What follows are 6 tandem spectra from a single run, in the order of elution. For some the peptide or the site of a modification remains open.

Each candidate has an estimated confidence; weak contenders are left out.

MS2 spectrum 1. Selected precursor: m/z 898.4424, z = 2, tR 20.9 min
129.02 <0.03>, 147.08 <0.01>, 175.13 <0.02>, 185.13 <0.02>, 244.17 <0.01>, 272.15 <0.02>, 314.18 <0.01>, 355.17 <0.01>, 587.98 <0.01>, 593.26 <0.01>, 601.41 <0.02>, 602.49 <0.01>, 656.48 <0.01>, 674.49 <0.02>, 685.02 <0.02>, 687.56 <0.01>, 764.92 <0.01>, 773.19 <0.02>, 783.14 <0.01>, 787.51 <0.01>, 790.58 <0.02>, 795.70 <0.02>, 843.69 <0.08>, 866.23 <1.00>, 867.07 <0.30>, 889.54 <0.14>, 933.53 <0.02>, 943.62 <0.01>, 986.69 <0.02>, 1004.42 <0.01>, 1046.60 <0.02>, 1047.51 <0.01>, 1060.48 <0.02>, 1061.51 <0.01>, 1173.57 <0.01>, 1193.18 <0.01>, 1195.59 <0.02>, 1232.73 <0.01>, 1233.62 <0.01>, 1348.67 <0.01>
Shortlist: no peptide assigned
Precursor neutral mass: 1794.870 Da

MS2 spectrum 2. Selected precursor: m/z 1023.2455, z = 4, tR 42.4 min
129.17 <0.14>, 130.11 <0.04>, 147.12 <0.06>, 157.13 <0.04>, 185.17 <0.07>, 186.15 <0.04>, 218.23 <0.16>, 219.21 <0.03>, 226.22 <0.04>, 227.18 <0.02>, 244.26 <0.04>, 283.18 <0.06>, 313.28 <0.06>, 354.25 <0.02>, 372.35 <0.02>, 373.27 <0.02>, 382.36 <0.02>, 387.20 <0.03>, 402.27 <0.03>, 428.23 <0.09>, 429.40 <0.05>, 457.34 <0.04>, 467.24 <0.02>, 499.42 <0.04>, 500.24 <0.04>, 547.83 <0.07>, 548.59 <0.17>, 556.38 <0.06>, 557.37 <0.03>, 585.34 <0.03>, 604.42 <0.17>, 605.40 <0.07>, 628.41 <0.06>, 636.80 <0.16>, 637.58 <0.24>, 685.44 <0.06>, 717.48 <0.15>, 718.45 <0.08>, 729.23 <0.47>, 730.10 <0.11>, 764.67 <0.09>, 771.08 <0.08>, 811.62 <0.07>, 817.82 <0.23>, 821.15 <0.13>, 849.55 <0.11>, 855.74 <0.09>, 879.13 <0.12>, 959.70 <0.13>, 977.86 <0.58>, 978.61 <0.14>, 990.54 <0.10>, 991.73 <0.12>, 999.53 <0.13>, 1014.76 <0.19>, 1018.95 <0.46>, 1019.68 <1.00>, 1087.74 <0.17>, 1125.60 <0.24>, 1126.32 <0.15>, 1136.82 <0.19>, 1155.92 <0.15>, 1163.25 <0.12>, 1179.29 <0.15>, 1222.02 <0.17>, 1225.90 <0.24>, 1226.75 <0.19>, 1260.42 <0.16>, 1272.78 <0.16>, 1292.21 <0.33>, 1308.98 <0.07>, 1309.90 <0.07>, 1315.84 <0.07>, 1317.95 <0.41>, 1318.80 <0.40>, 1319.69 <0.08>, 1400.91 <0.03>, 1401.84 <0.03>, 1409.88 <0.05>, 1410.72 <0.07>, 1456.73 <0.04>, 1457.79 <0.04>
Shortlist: no peptide assigned
Precursor neutral mass: 4088.953 Da

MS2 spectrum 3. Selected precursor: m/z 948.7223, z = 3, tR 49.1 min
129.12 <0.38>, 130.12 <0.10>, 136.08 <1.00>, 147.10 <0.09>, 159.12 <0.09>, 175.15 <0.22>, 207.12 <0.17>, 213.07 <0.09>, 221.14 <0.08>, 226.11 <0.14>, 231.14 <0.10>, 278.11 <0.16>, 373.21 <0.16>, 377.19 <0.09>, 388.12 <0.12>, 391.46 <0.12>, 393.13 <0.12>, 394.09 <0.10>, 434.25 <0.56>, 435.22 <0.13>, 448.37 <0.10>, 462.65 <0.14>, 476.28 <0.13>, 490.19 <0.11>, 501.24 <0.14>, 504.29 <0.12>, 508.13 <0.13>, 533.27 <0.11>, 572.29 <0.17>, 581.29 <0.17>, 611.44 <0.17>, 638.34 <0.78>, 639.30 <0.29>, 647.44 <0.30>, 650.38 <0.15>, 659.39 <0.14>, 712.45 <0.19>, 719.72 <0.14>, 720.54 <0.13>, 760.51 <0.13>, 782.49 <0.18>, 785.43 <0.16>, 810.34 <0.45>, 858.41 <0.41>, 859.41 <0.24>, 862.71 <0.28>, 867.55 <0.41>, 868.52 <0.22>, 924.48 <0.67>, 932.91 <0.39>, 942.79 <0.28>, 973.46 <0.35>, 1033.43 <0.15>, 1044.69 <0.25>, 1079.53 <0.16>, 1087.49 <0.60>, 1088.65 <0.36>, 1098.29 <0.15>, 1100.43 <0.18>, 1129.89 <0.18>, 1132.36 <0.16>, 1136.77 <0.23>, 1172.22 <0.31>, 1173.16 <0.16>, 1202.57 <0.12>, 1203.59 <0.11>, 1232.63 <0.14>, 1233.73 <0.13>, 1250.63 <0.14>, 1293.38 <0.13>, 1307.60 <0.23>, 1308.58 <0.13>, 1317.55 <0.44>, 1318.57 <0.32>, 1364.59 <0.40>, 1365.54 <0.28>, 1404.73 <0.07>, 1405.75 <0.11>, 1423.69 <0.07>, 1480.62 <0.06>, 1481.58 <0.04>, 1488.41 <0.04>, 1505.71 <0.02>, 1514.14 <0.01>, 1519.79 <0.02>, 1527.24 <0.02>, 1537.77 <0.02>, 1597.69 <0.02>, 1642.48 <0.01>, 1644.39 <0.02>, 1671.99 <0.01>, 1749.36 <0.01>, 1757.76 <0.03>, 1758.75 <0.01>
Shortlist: no peptide assigned
Precursor neutral mass: 2843.145 Da

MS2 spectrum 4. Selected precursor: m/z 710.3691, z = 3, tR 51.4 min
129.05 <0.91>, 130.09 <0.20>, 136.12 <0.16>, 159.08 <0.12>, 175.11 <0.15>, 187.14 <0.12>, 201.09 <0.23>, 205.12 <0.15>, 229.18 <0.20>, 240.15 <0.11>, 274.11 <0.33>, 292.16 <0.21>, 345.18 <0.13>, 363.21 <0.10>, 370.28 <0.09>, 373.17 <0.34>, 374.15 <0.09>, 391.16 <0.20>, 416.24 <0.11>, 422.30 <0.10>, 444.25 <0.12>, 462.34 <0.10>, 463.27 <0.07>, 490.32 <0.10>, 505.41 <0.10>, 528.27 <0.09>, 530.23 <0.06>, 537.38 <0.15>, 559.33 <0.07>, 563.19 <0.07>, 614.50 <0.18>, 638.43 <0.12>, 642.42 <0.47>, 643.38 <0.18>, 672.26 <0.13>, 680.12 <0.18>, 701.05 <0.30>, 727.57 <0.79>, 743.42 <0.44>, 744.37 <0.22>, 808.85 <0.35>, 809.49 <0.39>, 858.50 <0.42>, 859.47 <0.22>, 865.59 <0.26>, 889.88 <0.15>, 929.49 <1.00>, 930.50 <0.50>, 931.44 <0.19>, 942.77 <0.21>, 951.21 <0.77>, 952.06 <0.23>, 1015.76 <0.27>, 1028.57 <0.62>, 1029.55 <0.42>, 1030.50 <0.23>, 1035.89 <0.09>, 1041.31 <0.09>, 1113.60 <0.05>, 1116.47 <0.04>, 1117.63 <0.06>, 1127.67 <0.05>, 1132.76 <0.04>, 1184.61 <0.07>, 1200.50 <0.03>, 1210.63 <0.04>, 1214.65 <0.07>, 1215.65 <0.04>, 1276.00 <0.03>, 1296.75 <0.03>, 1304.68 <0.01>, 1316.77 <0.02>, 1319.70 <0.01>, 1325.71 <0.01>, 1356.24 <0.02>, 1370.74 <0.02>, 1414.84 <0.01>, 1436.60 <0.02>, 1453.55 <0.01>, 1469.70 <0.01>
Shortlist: none found
Precursor neutral mass: 2128.085 Da

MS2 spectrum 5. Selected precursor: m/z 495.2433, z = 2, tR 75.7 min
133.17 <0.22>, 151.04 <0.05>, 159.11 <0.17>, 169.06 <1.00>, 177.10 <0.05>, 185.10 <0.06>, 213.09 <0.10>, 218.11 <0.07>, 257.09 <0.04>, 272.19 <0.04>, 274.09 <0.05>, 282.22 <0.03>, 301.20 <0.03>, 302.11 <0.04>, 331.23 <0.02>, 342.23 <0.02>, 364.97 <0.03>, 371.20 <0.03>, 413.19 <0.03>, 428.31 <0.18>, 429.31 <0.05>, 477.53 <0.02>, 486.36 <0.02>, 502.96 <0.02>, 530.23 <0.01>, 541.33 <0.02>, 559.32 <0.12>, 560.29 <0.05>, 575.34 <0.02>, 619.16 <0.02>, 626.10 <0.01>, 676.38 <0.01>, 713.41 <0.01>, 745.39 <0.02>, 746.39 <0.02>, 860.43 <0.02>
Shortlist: {"(+42.01)-SDWMPIAK": 0.95}
PTMs: acetylation on the N-terminus
Chemical formula: C45H68N10O13S
Monoisotopic mass: 988.4688 Da
Precursor neutral mass: 988.472 Da
Peak annotations: 218.11 -> y2+; 331.23 -> y3+; 428.31 -> y4+; 559.32 -> y5+; 745.39 -> y6+; 860.43 -> y7+; 541.33 -> y5-H2O+; 413.19 -> b3-H2O+; 486.36 -> parent-H2O++; 159.11 -> imm(W); 429.31 -> y4+ M+1; 560.29 -> y5+ M+1

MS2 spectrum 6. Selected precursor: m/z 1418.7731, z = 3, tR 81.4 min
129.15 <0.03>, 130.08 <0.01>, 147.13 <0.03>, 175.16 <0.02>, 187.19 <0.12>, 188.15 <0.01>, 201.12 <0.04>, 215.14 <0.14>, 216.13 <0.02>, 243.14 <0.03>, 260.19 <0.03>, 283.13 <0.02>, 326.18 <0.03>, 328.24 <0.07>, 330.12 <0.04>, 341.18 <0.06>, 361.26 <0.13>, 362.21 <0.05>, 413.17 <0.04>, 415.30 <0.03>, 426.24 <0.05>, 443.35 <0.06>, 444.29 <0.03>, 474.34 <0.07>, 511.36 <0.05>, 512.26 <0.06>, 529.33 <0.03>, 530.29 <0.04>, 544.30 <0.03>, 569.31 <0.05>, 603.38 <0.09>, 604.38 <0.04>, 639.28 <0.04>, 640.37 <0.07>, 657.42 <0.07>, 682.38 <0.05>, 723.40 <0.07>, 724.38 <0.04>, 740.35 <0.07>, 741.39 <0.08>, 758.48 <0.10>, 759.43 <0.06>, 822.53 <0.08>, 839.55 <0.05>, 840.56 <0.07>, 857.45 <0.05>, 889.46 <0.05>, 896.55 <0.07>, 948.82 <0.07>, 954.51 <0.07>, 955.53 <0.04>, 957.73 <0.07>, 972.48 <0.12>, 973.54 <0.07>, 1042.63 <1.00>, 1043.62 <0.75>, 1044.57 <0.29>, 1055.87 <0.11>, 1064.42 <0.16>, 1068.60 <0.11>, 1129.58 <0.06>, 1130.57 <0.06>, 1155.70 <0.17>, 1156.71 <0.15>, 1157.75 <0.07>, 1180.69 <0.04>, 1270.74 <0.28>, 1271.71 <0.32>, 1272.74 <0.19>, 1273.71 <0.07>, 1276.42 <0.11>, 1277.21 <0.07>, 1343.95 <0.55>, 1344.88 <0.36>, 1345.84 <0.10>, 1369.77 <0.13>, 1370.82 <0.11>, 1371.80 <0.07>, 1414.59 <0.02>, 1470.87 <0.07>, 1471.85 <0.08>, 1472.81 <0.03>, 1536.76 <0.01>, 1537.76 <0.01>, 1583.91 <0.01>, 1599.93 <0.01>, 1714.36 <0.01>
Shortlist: none found
Precursor neutral mass: 4253.297 Da

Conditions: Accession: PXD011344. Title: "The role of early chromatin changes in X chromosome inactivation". Sample: Mus musculus. The sample: strain: TX1072 female embryonic stem cell line or derived clone; material: embryonic stem cell nuclear extract; extract: anti-FLAG immunoprecipitation, on-bead digest. The protein sample was treated with trypsin for digestion. Setup: Orbitrap Fusion, HCD. Expect fragment mass errors of up to 0.5 m/z.